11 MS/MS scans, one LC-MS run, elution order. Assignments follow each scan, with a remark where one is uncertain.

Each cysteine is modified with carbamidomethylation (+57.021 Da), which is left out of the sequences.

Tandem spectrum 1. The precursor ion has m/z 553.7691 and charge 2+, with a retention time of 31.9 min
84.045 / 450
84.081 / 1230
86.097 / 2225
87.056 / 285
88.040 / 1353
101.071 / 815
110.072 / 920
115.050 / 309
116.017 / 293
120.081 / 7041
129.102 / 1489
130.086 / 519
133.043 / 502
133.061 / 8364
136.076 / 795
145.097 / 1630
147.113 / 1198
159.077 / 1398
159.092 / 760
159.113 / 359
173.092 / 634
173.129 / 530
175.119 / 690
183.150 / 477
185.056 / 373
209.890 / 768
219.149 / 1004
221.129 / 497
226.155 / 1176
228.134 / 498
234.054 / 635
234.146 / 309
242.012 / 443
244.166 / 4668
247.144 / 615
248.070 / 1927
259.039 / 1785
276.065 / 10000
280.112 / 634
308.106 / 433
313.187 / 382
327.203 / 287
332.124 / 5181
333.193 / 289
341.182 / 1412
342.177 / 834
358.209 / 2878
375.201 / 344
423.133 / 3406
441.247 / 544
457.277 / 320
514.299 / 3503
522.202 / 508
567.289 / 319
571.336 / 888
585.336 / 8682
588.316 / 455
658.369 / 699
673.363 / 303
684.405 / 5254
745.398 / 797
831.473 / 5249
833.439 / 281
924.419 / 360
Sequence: N(deam)CFVAGVNPK
How sure: 99%
PTMs: deamidation on N1
Monoisotopic mass: 1105.5226 Da
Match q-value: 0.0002
Observed mass: 1105.524 Da
Fragment assignments: 84.081 is immonium K-17 | 87.056 is immonium N | 88.040 is a(1) | 120.081 is immonium F | 129.102 is y(1)-18 | 130.086 is y(1)-17 | 133.043 is immonium C(cam) | 147.113 is y(1) | 219.149 is FV-28 internal | 226.155 is y(2)-18 | 228.134 is VAG internal | 244.166 is y(2) | 247.144 is FV internal | 248.070 is a(2) | 259.039 is b(2)-17 | 276.065 is b(2) | 280.112 is CF-28 internal | 308.106 is CF internal | 327.203 is VAGV internal | 341.182 is y(3)-17 | 342.177 is AGVN internal | 358.209 is y(3) | 375.201 is FVAG internal | 423.133 is b(3) | 457.277 is y(4) | 514.299 is y(5) | 522.202 is b(4) | 585.336 is y(6) | 684.405 is y(7) | 831.473 is y(8)

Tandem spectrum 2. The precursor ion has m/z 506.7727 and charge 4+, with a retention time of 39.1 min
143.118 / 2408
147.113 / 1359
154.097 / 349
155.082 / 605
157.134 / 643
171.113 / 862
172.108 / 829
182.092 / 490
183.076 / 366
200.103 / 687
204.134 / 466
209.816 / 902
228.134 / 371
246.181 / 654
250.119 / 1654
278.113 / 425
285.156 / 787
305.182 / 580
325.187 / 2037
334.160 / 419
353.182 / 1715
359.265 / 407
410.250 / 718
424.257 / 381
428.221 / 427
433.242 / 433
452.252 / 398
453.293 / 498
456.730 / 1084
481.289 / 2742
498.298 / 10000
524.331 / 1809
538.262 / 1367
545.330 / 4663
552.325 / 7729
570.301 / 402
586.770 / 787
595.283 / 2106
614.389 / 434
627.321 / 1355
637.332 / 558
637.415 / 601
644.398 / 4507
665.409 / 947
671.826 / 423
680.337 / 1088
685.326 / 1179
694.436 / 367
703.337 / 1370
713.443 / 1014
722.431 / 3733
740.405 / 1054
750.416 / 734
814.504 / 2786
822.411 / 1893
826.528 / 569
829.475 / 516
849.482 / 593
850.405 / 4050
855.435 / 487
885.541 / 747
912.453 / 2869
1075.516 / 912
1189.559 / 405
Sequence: (+26)-RGAVAALGINYGDLGHQTGK
How sure: 80%
Observed mass: 2023.062 Da
Fragment assignments: 147.113 is y(1) | 204.134 is y(2) | 228.134 is GAV internal | 285.156 is GIN internal | 305.182 is y(3) | 410.250 is b(4) | 428.221 is y(8)^2 | 433.242 is y(4) | 453.293 is a(5) | 456.730 is y(9)^2 | 481.289 is b(5) | 524.331 is a(6) | 538.262 is y(10)^2 | 552.325 is b(6) | 570.301 is y(5) | 586.770 is y(11)-17^2 | 595.283 is y(11)^2 | 627.321 is y(6) | 637.415 is a(7) | 665.409 is b(7) | 671.826 is y(13)-17^2 | 680.337 is y(13)^2 | 694.436 is a(8) | 722.431 is b(8) | 740.405 is y(7) | 855.435 is y(8) | 912.453 is y(9) | 1075.516 is y(10) | 1189.559 is y(11)

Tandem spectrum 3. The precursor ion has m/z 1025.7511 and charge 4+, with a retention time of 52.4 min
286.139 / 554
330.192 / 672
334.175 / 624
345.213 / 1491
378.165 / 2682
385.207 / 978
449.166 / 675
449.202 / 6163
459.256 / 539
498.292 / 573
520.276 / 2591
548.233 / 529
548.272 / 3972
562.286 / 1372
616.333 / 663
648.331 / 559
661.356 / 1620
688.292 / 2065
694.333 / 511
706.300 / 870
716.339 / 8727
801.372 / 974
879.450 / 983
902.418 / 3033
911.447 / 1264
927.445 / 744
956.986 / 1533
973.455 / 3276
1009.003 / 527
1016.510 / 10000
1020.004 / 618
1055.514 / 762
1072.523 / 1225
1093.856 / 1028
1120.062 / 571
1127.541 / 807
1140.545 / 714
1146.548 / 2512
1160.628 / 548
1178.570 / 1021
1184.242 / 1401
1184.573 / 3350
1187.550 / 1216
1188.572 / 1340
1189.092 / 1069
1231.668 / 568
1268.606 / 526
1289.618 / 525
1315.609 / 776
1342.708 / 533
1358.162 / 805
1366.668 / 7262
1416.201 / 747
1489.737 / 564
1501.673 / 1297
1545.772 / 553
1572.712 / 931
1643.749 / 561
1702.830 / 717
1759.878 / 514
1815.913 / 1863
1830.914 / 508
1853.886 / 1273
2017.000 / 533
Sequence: AVYDVLGTN(deam)GEFVPCVHTVGKPLAAGEQDVAWPCNPTK at M+2
How sure: 70%
Other contenders: AVYDVLGTNGEFVPCVHTVGKPLAAGEQDVAWPCNPTK at M+3 [20%]
Observed mass: 4098.975 Da (M+2 peak)
Fragment assignments for the first candidate: 286.139 is DVA internal | 334.175 is b(3) | 345.213 is y(3) | 378.165 is VYD internal | 385.207 is DVLG internal | 449.166 is N(deam)GEF internal | 449.202 is b(4) | 459.256 is y(4) | 520.276 is a(5) | 548.272 is b(5) | 661.356 is b(6) | 694.333 is PCVHTV internal | 716.339 is y(6) | 902.418 is y(7) | 911.447 is y(25)^3 | 927.445 is y(17)^2 | 973.455 is y(8) | 1020.004 is y(19)^2 | 1055.514 is y(29)^3 | 1072.523 is y(9) | 1093.856 is y(30)^3 | 1120.062 is y(21)^2 | 1127.541 is y(31)^3 | 1146.548 is y(32)^3 | 1184.242 is y(33)^3 | 1184.573 is y(33)^3+i | 1187.550 is y(10) | 1315.609 is y(11) | 1358.162 is y(25)-17^2 | 1366.668 is p^3 | 1416.201 is y(26)^2 | 1489.737 is y(27)^2 | 1501.673 is y(13) | 1572.712 is y(14) | 1643.749 is y(15) | 1853.886 is y(17)

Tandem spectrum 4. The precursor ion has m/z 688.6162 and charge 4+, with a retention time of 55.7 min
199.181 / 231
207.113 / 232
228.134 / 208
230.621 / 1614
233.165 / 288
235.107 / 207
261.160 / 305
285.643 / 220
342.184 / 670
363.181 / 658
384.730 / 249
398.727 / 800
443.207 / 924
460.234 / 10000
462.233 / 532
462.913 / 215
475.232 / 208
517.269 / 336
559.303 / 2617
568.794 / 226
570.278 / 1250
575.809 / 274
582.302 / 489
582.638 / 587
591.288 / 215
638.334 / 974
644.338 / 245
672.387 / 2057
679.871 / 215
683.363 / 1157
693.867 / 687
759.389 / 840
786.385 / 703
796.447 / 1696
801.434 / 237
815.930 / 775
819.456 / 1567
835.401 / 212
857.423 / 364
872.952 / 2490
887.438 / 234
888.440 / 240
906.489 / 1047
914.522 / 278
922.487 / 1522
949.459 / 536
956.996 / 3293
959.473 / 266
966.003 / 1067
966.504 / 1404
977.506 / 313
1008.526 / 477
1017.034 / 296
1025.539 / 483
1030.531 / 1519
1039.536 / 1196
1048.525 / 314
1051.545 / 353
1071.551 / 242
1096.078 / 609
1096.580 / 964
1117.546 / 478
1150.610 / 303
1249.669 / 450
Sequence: FREHILPDQIHMLNVSFLVPGMR at M+2
How sure: 99%
PTMs: none
Monoisotopic mass: 2748.4356 Da
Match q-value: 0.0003
Observed mass: 2750.436 Da (M+2 peak)
Fragment assignments: 207.113 is SF-28 internal | 228.134 is LN internal | 230.621 is y(4)^2 | 233.165 is FL-28 internal | 235.107 is SF internal | 261.160 is FL internal | 285.643 is b(4)^2 | 342.184 is b(5)^2 | 363.181 is y(3) | 398.727 is b(6)^2 | 443.207 is y(4)-17 | 460.234 is y(4) | 462.913 is b(11)^3 | 559.303 is y(5) | 568.794 is b(9)^2 | 570.278 is b(4) | 582.302 is b(14)^3 | 582.638 is b(14)^3+i | 591.288 is PDQIH internal | 644.338 is b(16)^3 | 672.387 is y(6) | 683.363 is b(5) | 693.867 is b(11)^2 | 759.389 is b(12)^2 | 796.447 is b(6) | 815.930 is b(13)^2 | 819.456 is y(7) | 872.952 is b(14)^2 | 906.489 is y(8) | 922.487 is b(15)^2 | 956.996 is b(16)-18^2 | 966.003 is b(16)^2 | 966.504 is b(16)^2+i | 977.506 is y(17)^2 | 1008.526 is b(8) | 1025.539 is y(18)-17^2 | 1030.531 is b(17)-18^2 | 1039.536 is b(17)^2 | 1096.078 is b(18)^2 | 1096.580 is b(18)^2+i | 1150.610 is y(20)-17^2 | 1249.669 is b(10)

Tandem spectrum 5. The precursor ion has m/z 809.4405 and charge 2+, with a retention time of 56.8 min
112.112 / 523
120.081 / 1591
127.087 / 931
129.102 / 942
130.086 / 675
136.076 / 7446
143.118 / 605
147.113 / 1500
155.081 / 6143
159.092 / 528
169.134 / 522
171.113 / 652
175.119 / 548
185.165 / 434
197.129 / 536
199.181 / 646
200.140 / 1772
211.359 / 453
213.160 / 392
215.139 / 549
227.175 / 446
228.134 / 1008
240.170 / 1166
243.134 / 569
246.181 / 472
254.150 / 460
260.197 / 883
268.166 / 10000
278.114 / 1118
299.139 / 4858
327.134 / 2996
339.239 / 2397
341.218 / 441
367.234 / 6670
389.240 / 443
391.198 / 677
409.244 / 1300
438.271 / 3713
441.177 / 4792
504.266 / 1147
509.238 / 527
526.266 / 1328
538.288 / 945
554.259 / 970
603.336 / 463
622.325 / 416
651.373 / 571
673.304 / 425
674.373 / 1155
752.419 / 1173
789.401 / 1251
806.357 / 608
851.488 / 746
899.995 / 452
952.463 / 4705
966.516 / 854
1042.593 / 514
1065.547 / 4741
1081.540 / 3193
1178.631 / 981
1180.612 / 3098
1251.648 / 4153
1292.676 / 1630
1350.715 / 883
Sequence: (+26)-AGLVAVDDVTLEYVK
How sure: 90%
PTMs: an acetaldehyde adduct on the N-terminus
Monoisotopic mass: 1616.8661 Da
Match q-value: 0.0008
Observed mass: 1616.866 Da
Fragment assignments: 127.087 is a(2) | 129.102 is y(1)-18 | 130.086 is y(1)-17 | 136.076 is immonium Y | 143.118 is GL-28 internal | 147.113 is y(1) | 155.081 is b(2) | 171.113 is GL internal | 185.165 is LV-28 internal | 197.129 is TL-18 internal | 213.160 is LV internal | 215.139 is TL internal | 240.170 is a(3) | 243.134 is LE internal | 246.181 is y(2) | 268.166 is b(3) | 339.239 is a(4) | 341.218 is GLVA internal | 367.234 is b(4) | 409.244 is y(3) | 438.271 is b(5) | 538.288 is y(4) | 651.373 is y(5) | 752.419 is y(6) | 851.488 is y(7) | 966.516 is y(8) | 1081.540 is y(9) | 1180.612 is y(10) | 1251.648 is y(11) | 1350.715 is y(12)

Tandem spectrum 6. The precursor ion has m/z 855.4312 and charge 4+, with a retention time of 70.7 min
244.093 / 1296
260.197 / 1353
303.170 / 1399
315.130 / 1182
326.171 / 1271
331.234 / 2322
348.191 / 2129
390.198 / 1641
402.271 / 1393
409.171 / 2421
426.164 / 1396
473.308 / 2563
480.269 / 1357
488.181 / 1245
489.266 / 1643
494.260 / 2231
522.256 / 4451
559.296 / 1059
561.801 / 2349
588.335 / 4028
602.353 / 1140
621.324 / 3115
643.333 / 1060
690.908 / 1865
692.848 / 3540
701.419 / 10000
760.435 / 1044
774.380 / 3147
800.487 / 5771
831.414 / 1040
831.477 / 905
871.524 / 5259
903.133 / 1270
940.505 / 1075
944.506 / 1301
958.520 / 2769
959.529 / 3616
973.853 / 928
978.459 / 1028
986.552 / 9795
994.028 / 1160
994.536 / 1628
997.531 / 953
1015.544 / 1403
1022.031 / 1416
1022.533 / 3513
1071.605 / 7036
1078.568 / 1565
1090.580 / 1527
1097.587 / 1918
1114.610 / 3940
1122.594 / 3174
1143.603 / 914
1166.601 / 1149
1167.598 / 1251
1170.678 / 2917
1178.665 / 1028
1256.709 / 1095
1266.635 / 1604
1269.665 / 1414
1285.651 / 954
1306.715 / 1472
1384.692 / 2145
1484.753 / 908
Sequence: AIYPEVIAHLAQYFDVDDNQQDAVLDAAALK at M+2
How sure: 90%
PTMs: none
Monoisotopic mass: 3415.6936 Da
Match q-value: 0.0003
Observed mass: 3417.696 Da (M+2 peak)
Fragment assignments: 260.197 is y(2) | 315.130 is QDA internal | 326.171 is PEV internal | 331.234 is y(3) | 348.191 is b(3) | 402.271 is y(4) | 426.164 is YFD internal | 473.308 is y(5) | 588.335 is y(6) | 701.419 is y(7) | 800.487 is y(8) | 871.524 is y(9) | 986.552 is y(10) | 994.536 is b(9) | 1097.587 is y(11)-17 | 1114.610 is y(11) | 1178.665 is b(11) | 1306.715 is b(12)

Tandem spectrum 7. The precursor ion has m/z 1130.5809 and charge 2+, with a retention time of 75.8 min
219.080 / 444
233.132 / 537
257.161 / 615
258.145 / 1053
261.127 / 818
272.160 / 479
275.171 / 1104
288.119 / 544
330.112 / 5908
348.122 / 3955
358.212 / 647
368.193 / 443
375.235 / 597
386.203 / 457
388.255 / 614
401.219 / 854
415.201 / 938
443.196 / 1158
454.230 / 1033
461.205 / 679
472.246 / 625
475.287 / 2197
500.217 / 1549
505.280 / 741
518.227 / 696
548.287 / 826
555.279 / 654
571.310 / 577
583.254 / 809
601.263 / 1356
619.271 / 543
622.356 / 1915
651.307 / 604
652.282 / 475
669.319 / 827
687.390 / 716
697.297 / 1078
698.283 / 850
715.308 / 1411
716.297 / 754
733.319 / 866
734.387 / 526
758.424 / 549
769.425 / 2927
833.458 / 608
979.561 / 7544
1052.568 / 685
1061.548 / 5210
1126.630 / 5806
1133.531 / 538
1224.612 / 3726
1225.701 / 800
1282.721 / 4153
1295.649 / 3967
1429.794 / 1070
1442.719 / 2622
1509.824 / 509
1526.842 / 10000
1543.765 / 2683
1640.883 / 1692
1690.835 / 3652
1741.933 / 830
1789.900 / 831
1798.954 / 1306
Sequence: EAM(ox)LGTNPFGVFPIFFSIQK at M+1
How sure: 99%
PTMs: oxidation on M3
Monoisotopic mass: 2258.1446 Da
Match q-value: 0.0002
Observed mass: 2259.147 Da (M+1 peak)
Fragment assignments: 219.080 is AM(ox) internal | 233.132 is M(ox)L-28 internal | 257.161 is y(2)-18 | 258.145 is y(2)-17 | 261.127 is M(ox)L internal | 272.160 is LGT internal | 275.171 is y(2) | 330.112 is b(3)-18 | 348.122 is b(3) | 358.212 is FPI internal | 386.203 is LGTN internal | 388.255 is y(3) | 401.219 is PFGV internal | 443.196 is b(4)-18 | 454.230 is b(5)-64 | 461.205 is b(4) | 475.287 is y(4) | 500.217 is b(5)-18 | 505.280 is FPIF internal | 518.227 is b(5) | 548.287 is PFGVF internal | 555.279 is b(6)-64 | 601.263 is b(6)-18 | 619.271 is b(6) | 622.356 is y(5) | 669.319 is b(7)-64 | 715.308 is b(7)-18 | 716.297 is b(7)-17 | 733.319 is b(7) | 769.425 is y(6) | 979.561 is y(8) | 1126.630 is y(9) | 1133.531 is b(11) | 1225.701 is y(10) | 1282.721 is y(11) | 1429.794 is y(12) | 1509.824 is y(13)-17 | 1526.842 is y(13) | 1640.883 is y(14) | 1741.933 is y(15) | 1798.954 is y(16)

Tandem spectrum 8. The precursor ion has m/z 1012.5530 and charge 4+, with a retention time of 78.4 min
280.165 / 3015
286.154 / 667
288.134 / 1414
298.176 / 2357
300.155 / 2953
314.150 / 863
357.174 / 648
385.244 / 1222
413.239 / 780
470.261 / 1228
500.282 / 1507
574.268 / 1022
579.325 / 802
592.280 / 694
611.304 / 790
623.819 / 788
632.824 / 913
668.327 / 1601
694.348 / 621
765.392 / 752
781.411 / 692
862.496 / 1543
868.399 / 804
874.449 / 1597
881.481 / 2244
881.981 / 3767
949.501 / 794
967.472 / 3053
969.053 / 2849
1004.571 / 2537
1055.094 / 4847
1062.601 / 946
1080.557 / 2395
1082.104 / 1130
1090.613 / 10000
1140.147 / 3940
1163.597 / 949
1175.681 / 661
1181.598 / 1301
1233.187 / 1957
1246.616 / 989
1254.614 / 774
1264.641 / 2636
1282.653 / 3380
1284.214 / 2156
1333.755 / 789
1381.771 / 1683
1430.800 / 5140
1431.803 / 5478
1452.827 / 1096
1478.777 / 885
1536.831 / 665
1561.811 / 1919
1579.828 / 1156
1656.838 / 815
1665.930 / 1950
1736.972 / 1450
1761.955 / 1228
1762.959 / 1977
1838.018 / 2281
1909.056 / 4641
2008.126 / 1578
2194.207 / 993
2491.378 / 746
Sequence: IADIGPGDEVITTPVTWVATANVVLAVGARPVFVDIDPR at M+3
How sure: 90%
PTMs: none
Monoisotopic mass: 4043.1732 Da
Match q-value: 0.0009
Observed mass: 4046.183 Da (M+3 peak)
Fragment assignments: 280.165 is TPV-18 internal | 286.154 is WV internal | 288.134 is TW internal | 298.176 is TPV internal | 300.155 is b(3) | 357.174 is ADIG internal | 385.244 is a(4) | 413.239 is b(4) | 470.261 is b(5) | 500.282 is y(4) | 611.304 is PGDEVI internal | 862.496 is y(16)^2 | 868.399 is b(9) | 967.472 is b(10) | 969.053 is y(18)^2 | 1004.571 is y(19)^2 | 1055.094 is y(20)^2 | 1080.557 is b(11) | 1082.104 is y(21)-17^2 | 1090.613 is y(21)^2 | 1140.147 is y(22)^2 | 1163.597 is b(12)-18 | 1181.598 is b(12) | 1233.187 is y(23)^2 | 1264.641 is b(13)-18 | 1282.653 is b(13) | 1381.771 is y(26)^2 | 1478.777 is b(15) | 1561.811 is b(16)-18 | 1579.828 is b(16) | 2008.126 is y(19)

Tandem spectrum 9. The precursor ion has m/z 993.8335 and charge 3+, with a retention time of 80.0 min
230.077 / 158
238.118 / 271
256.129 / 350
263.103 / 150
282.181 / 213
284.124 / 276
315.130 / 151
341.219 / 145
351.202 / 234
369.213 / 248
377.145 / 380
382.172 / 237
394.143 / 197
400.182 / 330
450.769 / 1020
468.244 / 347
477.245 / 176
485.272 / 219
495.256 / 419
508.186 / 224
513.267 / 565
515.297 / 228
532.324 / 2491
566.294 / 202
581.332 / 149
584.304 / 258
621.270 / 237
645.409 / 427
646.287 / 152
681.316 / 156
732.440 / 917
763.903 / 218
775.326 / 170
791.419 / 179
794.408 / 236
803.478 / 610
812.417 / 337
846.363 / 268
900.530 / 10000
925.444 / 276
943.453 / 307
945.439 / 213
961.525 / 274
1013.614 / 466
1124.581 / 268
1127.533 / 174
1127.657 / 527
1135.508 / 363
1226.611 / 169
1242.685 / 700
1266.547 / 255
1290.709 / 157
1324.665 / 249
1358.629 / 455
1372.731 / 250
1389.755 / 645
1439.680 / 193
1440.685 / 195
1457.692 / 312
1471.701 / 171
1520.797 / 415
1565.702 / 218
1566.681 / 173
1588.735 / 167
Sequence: GSSPAIADLMGGSVDVMFDNLPASLPFIR at M+2
How sure: 99%
PTMs: none
Monoisotopic mass: 2976.4725 Da
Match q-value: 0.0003
Observed mass: 2978.479 Da (M+2 peak)
Fragment assignments: 230.077 is DN internal | 238.118 is SPA-18 internal | 256.129 is SPA internal | 263.103 is FD internal | 282.181 is PAI internal | 369.213 is SPAI internal | 377.145 is FDN internal | 382.172 is b(5)-18 | 394.143 is MFD internal | 400.182 is b(5) | 450.769 is y(8)^2 | 468.244 is PAIAD internal | 485.272 is a(6) | 495.256 is b(6)-18 | 508.186 is MFDN internal | 513.267 is b(6) | 515.297 is y(4)-17 | 532.324 is y(4) | 566.294 is b(7)-18 | 581.332 is PAIADL internal | 584.304 is b(7) | 645.409 is y(5) | 681.316 is b(8)-18 | 732.440 is y(6) | 794.408 is b(9)-18 | 803.478 is y(7) | 812.417 is b(9) | 900.530 is y(8) | 925.444 is b(10)-18 | 943.453 is b(10) | 1013.614 is y(9) | 1127.657 is y(10) | 1242.685 is y(11) | 1358.629 is b(15) | 1372.731 is y(12)-17 | 1389.755 is y(12) | 1439.680 is b(16)-18 | 1440.685 is b(16)-18+i | 1457.692 is b(16) | 1520.797 is y(13) | 1588.735 is b(17)

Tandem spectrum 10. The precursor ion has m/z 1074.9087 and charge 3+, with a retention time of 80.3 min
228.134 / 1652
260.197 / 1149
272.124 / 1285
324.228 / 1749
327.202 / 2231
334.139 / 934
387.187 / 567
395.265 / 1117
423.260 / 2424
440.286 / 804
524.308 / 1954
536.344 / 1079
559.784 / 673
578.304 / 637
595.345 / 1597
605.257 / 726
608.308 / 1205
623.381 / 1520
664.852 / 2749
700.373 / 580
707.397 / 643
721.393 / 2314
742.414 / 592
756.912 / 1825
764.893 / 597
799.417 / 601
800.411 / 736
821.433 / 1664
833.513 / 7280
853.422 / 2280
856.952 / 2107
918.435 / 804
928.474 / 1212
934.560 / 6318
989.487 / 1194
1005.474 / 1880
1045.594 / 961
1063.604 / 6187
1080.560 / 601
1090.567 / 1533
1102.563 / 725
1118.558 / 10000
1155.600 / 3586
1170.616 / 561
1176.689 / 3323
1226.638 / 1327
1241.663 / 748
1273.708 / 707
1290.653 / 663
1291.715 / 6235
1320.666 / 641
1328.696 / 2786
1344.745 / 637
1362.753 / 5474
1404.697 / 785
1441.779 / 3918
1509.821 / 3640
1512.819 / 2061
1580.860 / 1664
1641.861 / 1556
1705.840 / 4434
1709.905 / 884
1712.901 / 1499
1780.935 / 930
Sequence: SLADQGYNRIPLIAEAFADLETPLSLYLK at M+1
How sure: 99%
PTMs: none
Monoisotopic mass: 3220.7020 Da
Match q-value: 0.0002
Observed mass: 3221.704 Da (M+1 peak)
Fragment assignments: 260.197 is y(2) | 272.124 is AEA internal | 324.228 is IPL internal | 334.139 is FAD internal | 387.187 is b(4) | 395.265 is PLIA internal | 423.260 is y(3) | 524.308 is PLIAE internal | 536.344 is y(4) | 559.784 is b(10)^2 | 595.345 is PLIAEA internal | 608.308 is b(11)^2 | 623.381 is y(5) | 664.852 is b(12)^2 | 721.393 is b(13)^2 | 756.912 is b(14)^2 | 821.433 is b(15)^2 | 833.513 is y(7) | 856.952 is b(16)^2 | 934.560 is y(8) | 1005.474 is b(9) | 1045.594 is y(9)-18 | 1063.604 is y(9) | 1090.567 is a(10) | 1118.558 is b(10) | 1176.689 is y(10) | 1273.708 is y(11)-18 | 1291.715 is y(11) | 1328.696 is b(12) | 1344.745 is y(12)-18 | 1362.753 is y(12) | 1441.779 is b(13) | 1509.821 is y(13) | 1512.819 is b(14) | 1580.860 is y(14) | 1641.861 is b(15) | 1709.905 is y(15) | 1712.901 is b(16) | 1780.935 is y(16)

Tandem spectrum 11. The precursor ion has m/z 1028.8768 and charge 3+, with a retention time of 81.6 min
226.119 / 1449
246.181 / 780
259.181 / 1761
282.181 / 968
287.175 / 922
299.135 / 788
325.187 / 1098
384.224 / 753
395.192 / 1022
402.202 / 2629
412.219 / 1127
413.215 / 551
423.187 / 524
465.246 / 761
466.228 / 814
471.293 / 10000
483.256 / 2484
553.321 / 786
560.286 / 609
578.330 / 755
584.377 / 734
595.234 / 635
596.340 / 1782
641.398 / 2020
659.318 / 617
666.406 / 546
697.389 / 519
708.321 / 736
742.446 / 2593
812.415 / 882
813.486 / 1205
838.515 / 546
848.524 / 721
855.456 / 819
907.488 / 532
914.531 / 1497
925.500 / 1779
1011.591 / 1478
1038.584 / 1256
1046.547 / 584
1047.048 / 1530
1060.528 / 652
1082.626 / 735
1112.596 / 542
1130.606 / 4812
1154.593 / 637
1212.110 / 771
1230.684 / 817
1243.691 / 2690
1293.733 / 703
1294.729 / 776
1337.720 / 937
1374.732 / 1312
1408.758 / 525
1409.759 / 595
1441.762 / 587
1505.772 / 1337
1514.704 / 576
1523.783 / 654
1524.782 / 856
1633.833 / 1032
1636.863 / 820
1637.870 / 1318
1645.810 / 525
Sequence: SNPLAITDLLGNQIQMMITDTATGLPQVK at M+1
How sure: 99%
PTMs: none
Monoisotopic mass: 3082.6043 Da
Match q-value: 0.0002
Observed mass: 3083.609 Da (M+1 peak)
Fragment assignments: 226.119 is PQ internal | 246.181 is y(2) | 282.181 is PLA internal | 299.135 is b(3) | 325.187 is NPL internal | 384.224 is a(4) | 395.192 is b(4)-17 | 412.219 is b(4) | 413.215 is LGNQ internal | 465.246 is b(5)-18 | 466.228 is b(5)-17 | 471.293 is y(4) | 483.256 is b(5) | 578.330 is b(6)-18 | 584.377 is y(5) | 596.340 is b(6) | 641.398 is y(6) | 697.389 is b(7) | 742.446 is y(7) | 812.415 is b(8) | 813.486 is y(8) | 907.488 is b(9)-18 | 914.531 is y(9) | 925.500 is b(9) | 1038.584 is b(10) | 1112.596 is y(11)-18 | 1130.606 is y(11) | 1243.691 is y(12) | 1374.732 is y(13) | 1441.762 is y(27)^2 | 1505.772 is y(14) | 1633.833 is y(15)

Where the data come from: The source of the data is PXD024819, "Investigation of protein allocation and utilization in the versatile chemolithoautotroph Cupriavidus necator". Species: Cupriavidus necator H16. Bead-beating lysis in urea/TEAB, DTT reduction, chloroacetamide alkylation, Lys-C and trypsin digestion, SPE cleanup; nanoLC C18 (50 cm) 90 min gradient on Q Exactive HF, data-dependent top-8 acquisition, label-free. Sample details: strain: H16 (DSM 428); genome: GCA_000009285.2; material: whole cells; setting: chemostat steady state; medium: minimal medium, ammonium limitation (fructose carbon source); dilution rate: 0.20 per hour. The digesting enzyme was trypsin. Instrument: Q Exactive HF (fragmentation by HCD).